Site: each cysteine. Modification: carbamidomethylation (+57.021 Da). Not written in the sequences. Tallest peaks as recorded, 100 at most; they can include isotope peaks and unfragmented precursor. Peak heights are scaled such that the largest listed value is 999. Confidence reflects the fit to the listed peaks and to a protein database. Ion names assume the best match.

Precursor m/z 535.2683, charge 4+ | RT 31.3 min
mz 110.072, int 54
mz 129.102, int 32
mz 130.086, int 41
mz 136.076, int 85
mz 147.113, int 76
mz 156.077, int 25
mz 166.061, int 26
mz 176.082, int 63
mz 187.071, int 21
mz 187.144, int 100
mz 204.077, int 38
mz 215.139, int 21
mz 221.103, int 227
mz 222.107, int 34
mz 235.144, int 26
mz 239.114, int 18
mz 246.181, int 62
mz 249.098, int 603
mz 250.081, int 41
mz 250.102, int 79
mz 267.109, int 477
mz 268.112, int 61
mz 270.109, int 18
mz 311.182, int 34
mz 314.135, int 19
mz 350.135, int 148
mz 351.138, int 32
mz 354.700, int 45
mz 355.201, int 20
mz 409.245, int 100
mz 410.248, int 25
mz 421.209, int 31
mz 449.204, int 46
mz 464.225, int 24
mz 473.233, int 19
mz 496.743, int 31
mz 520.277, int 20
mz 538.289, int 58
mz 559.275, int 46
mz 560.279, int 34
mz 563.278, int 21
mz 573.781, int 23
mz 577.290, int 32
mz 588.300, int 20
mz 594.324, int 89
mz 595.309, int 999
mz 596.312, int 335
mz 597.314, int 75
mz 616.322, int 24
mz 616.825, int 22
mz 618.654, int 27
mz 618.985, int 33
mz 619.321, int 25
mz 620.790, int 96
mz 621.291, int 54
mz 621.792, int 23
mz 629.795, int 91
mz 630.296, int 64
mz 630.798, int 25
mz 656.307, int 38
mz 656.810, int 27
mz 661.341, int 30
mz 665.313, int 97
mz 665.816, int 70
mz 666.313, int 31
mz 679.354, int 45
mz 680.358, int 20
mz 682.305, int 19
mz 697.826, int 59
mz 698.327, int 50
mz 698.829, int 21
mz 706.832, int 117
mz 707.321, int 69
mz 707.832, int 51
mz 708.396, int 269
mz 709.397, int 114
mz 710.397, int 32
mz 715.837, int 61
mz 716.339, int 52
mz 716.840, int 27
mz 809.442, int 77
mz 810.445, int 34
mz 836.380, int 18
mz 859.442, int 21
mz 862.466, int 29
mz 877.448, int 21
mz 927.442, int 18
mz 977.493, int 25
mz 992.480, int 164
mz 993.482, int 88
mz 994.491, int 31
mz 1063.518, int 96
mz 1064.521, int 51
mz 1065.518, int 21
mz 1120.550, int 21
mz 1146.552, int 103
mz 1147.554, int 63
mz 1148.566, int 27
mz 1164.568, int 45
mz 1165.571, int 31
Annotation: Imm-H 110.072, y1-H2O 129.102, y1-NH3 130.086, Imm-Y 136.076, y1 147.113, int(DA) 187.071, int(TI-CO) 187.144, int(TI) 215.139, a2 239.114, y2 246.181, b2-H2O 249.098, b2-H2O M+1 250.102, b2 267.109, b2 M+1 268.112, int(PGR) 311.182, int(PTD) 314.135, int(GQ(+0.98)Y) 350.135, int(GQ(+0.98)Y) M+1 351.138, y6++ 354.700, y6++ M+1 355.201, y3 409.245, y3 M+1 410.248, int(GQ(+0.98)YV) 449.204, b9-H2O++ 464.225, b9++ 473.233, y4-H2O 520.277, y4 538.289, b5-H2O 559.275, b5-H2O M+1 560.279, b11-H2O++ 563.278, b5 577.290, y11-H2O++ 588.300, y5 595.309, y5 M+1 596.312, y5 M+2 597.314, b12-H2O++ 620.790, b12-H2O++ M+1 621.291, b12-H2O++ M+2 621.792, b12++ 629.795, b12++ M+1 630.296, b12++ M+2 630.798, b13-H2O++ 656.307, b13-H2O++ M+1 656.810, b13++ 665.313, b13++ M+1 665.816, b13++ M+2 666.313, b14-H2O++ 706.832, b14-NH3++ 707.321, y6 708.396, y6 M+1 709.397, y6 M+2 710.397, b14++ 715.837, b14++ M+1 716.339, b14++ M+2 716.840, y7 809.442, y7 M+1 810.445, y16++ 859.442, y8-H2O 862.466, b9-H2O 927.442, y9-H2O 977.493
Peptide matches:
#1 EHPGRPPSSPTDATIGQ(+0.98)YVK, confident, 99%
Modifications: deamidation on Q17 | Calculated mass: 2137.0440 Da | Precursor mass error: +0.0 ppm | Cleavages seen: 12 of 19 | Taxon: Homo sapiens | Neutral mass: 2137.044 Da | Order not fixed by the main ion series: E1-H2, P3-G4, P6-S9, P10-D12

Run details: This one is from Homo sapiens. Proteolysis was carried out with trypsin. These are HCD spectra.